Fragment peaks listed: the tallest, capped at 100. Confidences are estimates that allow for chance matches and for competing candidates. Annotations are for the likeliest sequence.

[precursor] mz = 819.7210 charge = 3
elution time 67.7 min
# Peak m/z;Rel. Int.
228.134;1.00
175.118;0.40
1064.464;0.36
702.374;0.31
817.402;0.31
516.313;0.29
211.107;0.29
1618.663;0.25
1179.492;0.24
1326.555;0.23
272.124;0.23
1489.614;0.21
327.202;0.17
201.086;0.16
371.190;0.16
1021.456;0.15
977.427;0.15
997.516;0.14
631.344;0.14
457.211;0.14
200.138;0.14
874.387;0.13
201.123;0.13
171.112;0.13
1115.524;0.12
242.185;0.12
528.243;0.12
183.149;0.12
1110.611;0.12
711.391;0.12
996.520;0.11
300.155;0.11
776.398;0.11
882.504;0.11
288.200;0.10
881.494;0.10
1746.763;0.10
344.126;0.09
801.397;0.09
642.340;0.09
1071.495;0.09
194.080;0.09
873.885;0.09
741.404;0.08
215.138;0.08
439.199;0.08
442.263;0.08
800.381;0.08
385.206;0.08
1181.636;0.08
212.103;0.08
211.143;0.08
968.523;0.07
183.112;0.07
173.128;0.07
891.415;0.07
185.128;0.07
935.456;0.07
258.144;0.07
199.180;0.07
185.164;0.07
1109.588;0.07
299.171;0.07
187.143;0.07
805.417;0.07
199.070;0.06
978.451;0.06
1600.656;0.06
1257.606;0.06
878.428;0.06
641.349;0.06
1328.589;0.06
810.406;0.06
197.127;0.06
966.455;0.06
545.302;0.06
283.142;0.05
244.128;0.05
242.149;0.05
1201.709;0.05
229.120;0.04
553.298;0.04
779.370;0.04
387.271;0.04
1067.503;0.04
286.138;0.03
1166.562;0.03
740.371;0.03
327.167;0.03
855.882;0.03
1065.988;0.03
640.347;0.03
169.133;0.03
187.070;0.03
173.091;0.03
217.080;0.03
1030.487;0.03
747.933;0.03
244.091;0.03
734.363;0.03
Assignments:
- y_1+, 175.118
- y_2+, 288.200
- y_3+, 387.271
- y_4+, 516.313
- y_5+, 631.344
- y_6+, 702.374
- y_7+, 817.402
- y_8+, 977.427
- y_9+, 1064.464
- y_10+, 1179.492
- y_11+, 1326.555
- y_12+, 1489.614
- y_13+, 1618.663
- y_14+, 1746.763
- y_14++, 873.885
- y_18++, 1065.988
- y_19++, 1115.524
- b_2+, 228.134
- b_3+, 327.202
- b_7+, 711.391
- b_9+, 968.523
- y_7-NH3+, 800.381
- y_13-H2O+, 1600.656
- y_17-H2O++, 1021.456
- b_2-NH3+, 211.107
- a_2+, 200.138
- int(VA), 171.112
- int(AE-CO), 173.091
- int(AL), 185.128
- int(DA), 187.070
- int(AE), 201.086
- int(EV-CO), 201.123
- int(EV), 229.120
- int(LK), 242.185
- int(KE), 258.144
- int(AEA), 272.124
- int(QVA), 299.171
- int(VAE), 300.155
- int(VAEA), 371.190
- int(AEAL), 385.206
- int(EALK), 442.263
- y_14++ isotope, 874.387
Putative peptide: VQVAEALKEYFDSC(cam)DADEVIR (probable)
Molecular formula: C106H165N27O38S
Calculated mass: 2456.1530 Da
Precursor mass error: -4.8 ppm
Share of listed intensity explained: 64%
Bond coverage: 16 of 20
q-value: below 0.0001
Measured neutral mass: 2456.141 Da
Residues the ladder does not order: V1-Q2, A4-L7

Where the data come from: The origin of the sample is Phaeodactylum tricornutum. Experimental condition: material: cells. Cleavage enzyme: trypsin. Acquisition instrument: Q Exactive Plus.